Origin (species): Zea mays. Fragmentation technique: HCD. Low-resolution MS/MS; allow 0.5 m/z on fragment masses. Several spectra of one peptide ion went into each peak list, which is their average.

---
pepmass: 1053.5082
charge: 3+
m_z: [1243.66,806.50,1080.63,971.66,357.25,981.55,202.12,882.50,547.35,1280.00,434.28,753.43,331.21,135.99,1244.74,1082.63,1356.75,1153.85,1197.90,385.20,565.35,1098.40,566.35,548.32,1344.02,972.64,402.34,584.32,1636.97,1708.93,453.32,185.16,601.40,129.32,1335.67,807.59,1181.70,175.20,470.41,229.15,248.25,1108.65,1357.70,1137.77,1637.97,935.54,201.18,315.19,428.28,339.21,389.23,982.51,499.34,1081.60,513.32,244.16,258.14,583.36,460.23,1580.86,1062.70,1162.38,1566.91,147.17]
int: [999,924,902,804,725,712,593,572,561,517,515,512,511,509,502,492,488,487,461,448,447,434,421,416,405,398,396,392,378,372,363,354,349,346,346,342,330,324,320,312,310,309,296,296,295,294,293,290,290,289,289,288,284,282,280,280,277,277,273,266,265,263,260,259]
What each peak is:
147.17: y1
248.25: y2
434.28: y3
547.35: y4
971.66: y8
1108.65: y9
1335.67: y11
1636.97: y14
1062.70: y18(2+)
1098.40: y19(2+)
1162.38: y20(2+)
1197.90: y21(2+)
1280.00: y22(2+)
1344.02: y24(2+)
202.12: b2
331.21: b3
402.34: b4
601.40: b7
385.20: b4-17
513.32: b6-17
583.36: b7-18
584.32: b7-17
135.99: immonium Y
972.64: y8 isotope
1637.97: y14 isotope
Possible sequences:
* SNEAAGAYAQ[Deamidated]AC[Carbamidomethyl]IDVATELNHPVIDIWTK, 85%
* SNEAAGAYAQAC[Carbamidomethyl]IDVATELN[Deamidated]HPVIDIWTK, 15%
The doubt is over which residue is modified.
Modifications: deamidation on Q10 and carbamidomethylation on C12
Formula: C138H212N36O47S
Explained intensity: 39%
Residues whose order the peaks leave open: S1-N2, G6-A7, C12-V15, A16-E18, L19-N20, P22-D25